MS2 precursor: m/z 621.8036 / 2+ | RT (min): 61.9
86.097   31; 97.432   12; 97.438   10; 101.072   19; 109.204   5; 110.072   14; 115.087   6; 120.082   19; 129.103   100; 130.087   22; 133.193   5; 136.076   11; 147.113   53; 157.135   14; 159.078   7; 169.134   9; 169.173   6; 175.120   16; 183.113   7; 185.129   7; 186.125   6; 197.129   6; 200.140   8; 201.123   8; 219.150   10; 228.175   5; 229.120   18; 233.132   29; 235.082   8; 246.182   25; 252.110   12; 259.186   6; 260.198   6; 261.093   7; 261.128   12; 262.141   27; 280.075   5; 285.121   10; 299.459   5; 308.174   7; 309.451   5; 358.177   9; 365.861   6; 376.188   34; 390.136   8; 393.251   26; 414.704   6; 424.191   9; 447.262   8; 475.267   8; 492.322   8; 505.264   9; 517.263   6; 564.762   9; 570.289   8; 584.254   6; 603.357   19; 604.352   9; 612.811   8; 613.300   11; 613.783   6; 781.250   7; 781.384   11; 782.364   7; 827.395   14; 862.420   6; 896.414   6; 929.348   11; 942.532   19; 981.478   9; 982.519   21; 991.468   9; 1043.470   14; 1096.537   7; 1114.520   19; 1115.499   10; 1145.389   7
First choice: KAFDFEKDDK
Confidence: near certain, 99%
Other candidates: none close
Formula: C56H83N13O19
Theoretical neutral mass: 1241.5928 Da
Precursor error: -0.1 ppm
Explained intensity: 33%
Backbone bonds with an ion: 7 of 9
Protein's organism: Mus musculus
Measured neutral mass: 1241.593 Da
Assigned peaks:
y1 147.113
y2 262.141
y4 505.264
y6 781.384
y7 896.414
y8 1043.470
y9 1114.520
b2 200.140
b8 981.478
y1-H2O 129.103
y1-NH3 130.087
b2-NH3 183.113
p-H2O(2+) 612.811
p-NH3(2+) 613.300
Imm-F 120.082

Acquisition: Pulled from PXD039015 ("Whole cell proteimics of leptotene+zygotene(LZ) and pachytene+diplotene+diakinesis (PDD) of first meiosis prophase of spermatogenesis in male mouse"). The sample analysed here came from Mus musculus. The sample was digested using trypsin. Fragmentation was carried out by HCD, with Q Exactive Plus as the instrument.